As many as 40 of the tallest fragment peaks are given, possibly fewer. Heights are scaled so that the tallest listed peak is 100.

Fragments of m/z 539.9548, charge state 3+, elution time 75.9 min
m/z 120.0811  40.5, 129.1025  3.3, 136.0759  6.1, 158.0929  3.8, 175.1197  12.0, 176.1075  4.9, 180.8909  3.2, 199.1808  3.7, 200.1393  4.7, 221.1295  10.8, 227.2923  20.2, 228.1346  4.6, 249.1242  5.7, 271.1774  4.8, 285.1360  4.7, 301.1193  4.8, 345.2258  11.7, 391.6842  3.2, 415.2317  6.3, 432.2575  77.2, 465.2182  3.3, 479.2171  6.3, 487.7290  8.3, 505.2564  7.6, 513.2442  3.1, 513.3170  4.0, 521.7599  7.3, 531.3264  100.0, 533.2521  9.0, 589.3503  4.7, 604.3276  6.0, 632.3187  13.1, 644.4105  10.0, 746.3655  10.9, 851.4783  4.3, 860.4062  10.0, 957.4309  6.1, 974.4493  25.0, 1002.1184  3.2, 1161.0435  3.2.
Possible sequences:
1) FTFHVNNNIVSGLR [99%]
Calculated mass: 1616.8423 Da; Mass error: +0.2 ppm; Matched intensity: 84%; Bond coverage: 10 of 13; Order taken from the database: F1-T2, F3-H4, G12-L13
What each peak is:
mz,ion
531.3264,y5+
432.2575,y4+
120.0811,immonium F
974.4493,b8+
632.3187,b5+
175.1197,y1+
345.2258,y3+
746.3655,b6+
221.1295,a2+
860.4062,b7+
644.4105,y6+
533.2521,b4+
487.7290,b8++
505.2564,a4+
479.2171,b8-NH3++
415.2317,y4-NH3+
957.4309,b8-NH3+
604.3276,a5+
249.1242,b2+
271.1774,y2-NH3+
200.1393,NI-CO internal
285.1360,FH internal
228.1346,NI internal
513.3170,y5-H2O+
158.0929,y1-NH3+
465.2182,HVNN internal

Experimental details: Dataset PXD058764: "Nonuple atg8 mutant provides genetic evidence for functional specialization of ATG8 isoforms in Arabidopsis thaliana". Sample species: Arabidopsis thaliana. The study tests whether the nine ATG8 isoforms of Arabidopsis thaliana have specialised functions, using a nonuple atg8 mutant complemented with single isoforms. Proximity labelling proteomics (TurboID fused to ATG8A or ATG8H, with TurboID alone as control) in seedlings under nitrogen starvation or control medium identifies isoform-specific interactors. The sample: strain: Col-0; material: seedlings, 7-day-old; extract: streptavidin pull-down of biotinylated proteins, on-bead trypsin digest. Protein cleavage by trypsin. Fragmentation was carried out by HCD, with Orbitrap Exploris 480 as the instrument.